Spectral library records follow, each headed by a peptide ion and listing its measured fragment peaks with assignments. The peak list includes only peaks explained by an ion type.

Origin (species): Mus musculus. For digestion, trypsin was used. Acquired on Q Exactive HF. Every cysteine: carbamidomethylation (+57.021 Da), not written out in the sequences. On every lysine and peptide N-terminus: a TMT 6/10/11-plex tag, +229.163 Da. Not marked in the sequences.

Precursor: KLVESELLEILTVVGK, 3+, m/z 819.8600
215.140 [5] <internal LT>
230.171 [44] <intact tag>
243.134 [7] <internal EL>
376.277 [31] <y1>
433.298 [53] <y2>
464.816 [14] <b4^2>
508.332 [12] <b5^2>
532.367 [50] <y3>
572.853 [100] <b6^2>
587.427 [6] <b1>
629.395 [86] <b7^2>
631.435 [21] <y4>
685.938 [41] <b8^2>
732.483 [29] <y5>
750.459 [64] <b9^2>
845.566 [16] <y6>
1144.697 [14] <b6>
1257.786 [10] <b7>
1499.911 [7] <b9>
Match confidence: very high, 99%

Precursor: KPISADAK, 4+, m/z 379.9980
230.170 [100] <intact tag>
294.218 [26] <b1^2>
376.276 [65] <y1>
399.285 [15] <b3^2>
433.797 [16] <b4-18^2>
442.803 [15] <b4^2>
447.313 [17] <y2>
535.835 [6] <b6^2>
562.340 [6] <y3>
Match confidence: very high, 99%

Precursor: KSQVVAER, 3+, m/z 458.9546
102.056 [12] <Imm-E>
112.087 [15] <Imm-R-17>
158.093 [17] <y1-17>
175.119 [100] <y1>
230.171 [81] <intact tag>
315.167 [13] <internal SQV>
337.734 [10] <b2^2>
401.764 [80] <b3^2>
451.298 [58] <b4^2>
474.268 [13] <y4>
500.833 [23] <b5^2>
573.338 [16] <y5>
788.428 [22] <y7>
Match confidence: very high, 99%

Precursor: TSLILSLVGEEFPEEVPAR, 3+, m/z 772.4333
102.056 [11] <Imm-E>
120.081 [44] <Imm-F>
175.119 [30] <y1>
187.072 [17] <internal GE>
199.108 [17] <internal PE-28>
227.103 [29] <internal PE>
230.170 [45] <intact tag>
326.183 [26] <y3-17>
343.209 [38] <y3>
356.145 [30] <internal PEE>
418.250 [17] <b2>
442.278 [34] <y4>
503.340 [12] <a3>
531.335 [84] <b3>
571.321 [23] <y5>
644.419 [100] <b4>
700.363 [14] <y6>
757.504 [45] <b5>
797.417 [68] <y7>
826.525 [79] <b6-18>
844.536 [57] <b6>
939.609 [22] <b7-18>
944.485 [26] <y8>
1259.591 [23] <y11>
Match confidence: very high, 99%

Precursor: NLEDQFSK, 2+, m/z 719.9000
101.072 [4] <Imm-Q>
102.056 [4] <Imm-E>
120.081 [6] <Imm-F>
230.170 [100] <intact tag>
316.218 [5] <a1>
344.213 [22] <b1>
376.276 [31] <y1>
429.303 [4] <a2>
457.297 [7] <b2>
463.309 [12] <y2>
558.350 [3] <a3>
586.339 [8] <b3>
610.375 [6] <y3>
701.368 [22] <b4>
738.436 [7] <y4>
829.429 [8] <b5>
853.462 [4] <y5>
Match confidence: very high, 99%